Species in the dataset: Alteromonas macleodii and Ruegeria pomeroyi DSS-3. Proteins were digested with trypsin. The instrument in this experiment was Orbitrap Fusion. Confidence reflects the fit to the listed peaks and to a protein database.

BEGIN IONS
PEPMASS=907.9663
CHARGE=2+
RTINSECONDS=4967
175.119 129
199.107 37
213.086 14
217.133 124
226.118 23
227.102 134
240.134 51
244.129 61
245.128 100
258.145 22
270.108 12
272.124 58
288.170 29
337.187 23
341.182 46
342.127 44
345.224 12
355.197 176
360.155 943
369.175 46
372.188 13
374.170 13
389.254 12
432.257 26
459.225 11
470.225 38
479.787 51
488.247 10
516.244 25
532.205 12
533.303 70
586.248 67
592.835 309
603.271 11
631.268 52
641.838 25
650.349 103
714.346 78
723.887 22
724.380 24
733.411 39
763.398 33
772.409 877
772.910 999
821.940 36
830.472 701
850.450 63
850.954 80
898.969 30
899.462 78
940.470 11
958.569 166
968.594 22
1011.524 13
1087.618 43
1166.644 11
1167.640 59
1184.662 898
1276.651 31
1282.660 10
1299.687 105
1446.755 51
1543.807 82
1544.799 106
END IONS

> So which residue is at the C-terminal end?
R = arginine.

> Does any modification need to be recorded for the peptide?
Yes. Mods: deamidation on N1.

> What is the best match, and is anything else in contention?
N[+0.9840]GVPFDPEKPTVTSGIR
ID confidence: 0.98
Close rivals: nothing close

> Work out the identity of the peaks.
* 175.119 = y1+
* 199.107 = int(PT)
* 213.086 = int(DP)
* 217.133 = int(PF-CO)
* 227.102 = int(PE)
* 240.134 = int(EK-H2O)
* 244.129 = a3+
* 245.128 = int(PF)
* 258.145 = int(EK)
* 272.124 = b3+
* 337.187 = int(PEK-H2O)
* 341.182 = a4+
* 342.127 = int(DPE)
* 345.224 = y3+
* 355.197 = int(PEK)
* 360.155 = int(PFD)
* 369.175 = b4+
* 432.257 = y4+
* 459.225 = int(VPFD)
* 470.225 = int(DPEK)
* 479.787 = y9++
* 488.247 = a5+
* 516.244 = b5+
* 533.303 = y5+
* 586.248 = int(PFDPE)
* 592.835 = y11++
* 631.268 = b6+
* 641.838 = y12-NH3++
* 650.349 = y12++
* 714.346 = int(PFDPEK)
* 723.887 = y13++
* 763.398 = y14-H2O++
* 772.409 = y14++
* 772.910 = y14++ M+1
* 821.940 = y15++
* 830.472 = y8+
* 850.450 = y16++
* 850.954 = y16++ M+1
* 898.969 = parent-H2O++
* 899.462 = parent-NH3++
* 958.569 = y9+
* 1087.618 = y10+
* 1166.644 = y11-H2O+
* 1167.640 = y11-NH3+
* 1184.662 = y11+
* 1282.660 = y12-NH3+
* 1299.687 = y12+
* 1446.755 = y13+
* 1543.807 = y14+
* 1544.799 = y14+ M+1

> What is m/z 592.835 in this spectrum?
m/z 592.835 represents y11++, namely the last 11 residues (PEKPTVTSGIR), charge 2+.

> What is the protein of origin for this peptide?
Serine hydroxymethyltransferase (glyA1, Q5LPA8, Ruegeria pomeroyi), residues 353 to 369.

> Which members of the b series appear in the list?
b3, b4, b5 and b6.